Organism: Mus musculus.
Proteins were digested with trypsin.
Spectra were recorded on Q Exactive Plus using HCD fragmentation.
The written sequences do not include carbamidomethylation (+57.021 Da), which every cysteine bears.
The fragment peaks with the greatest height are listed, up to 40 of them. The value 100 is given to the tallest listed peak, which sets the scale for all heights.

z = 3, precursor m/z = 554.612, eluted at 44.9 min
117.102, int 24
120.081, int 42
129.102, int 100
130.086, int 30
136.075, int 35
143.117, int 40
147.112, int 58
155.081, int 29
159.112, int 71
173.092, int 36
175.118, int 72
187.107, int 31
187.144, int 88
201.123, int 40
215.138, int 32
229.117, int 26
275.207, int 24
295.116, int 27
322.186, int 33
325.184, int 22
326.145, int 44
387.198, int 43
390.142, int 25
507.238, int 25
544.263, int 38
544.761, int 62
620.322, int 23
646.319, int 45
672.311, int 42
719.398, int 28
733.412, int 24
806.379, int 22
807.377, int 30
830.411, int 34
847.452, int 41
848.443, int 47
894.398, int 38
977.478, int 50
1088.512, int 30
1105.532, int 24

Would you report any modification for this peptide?
No, nothing to report.

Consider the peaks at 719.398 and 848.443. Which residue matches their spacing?
It works out to 129.045, which fits glutamate (E) (residue mass 129.043).

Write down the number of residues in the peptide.
Its length is 15 residues.

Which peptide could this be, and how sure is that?
- EAAVSVQEESDLEKK (confidence 99%)

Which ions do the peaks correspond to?
* 129.10 = y1-H2O
* 130.09 = y1-NH3
* 147.11 = y1
* 173.09 = a2
* 275.21 = y2
* 544.26 = y9-H2O++
* 544.76 = y9-NH3++
* 646.32 = y11++
* 719.40 = y6
* 830.41 = y7-H2O
* 848.44 = y7
* 977.48 = y8
* 1088.51 = y9-NH3
* 1105.53 = y9

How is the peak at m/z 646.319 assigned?
Identity of m/z 646.319: y11++ - the last 11 residues (SVQEESDLEKK), charge 2+.

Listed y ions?
y1, y2, y6, y7, y8, y9 and y11.

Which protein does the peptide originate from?
Cytoplasmic dynein 1 intermediate chain 2 (Dync1i2, O88487), residues 42 to 56.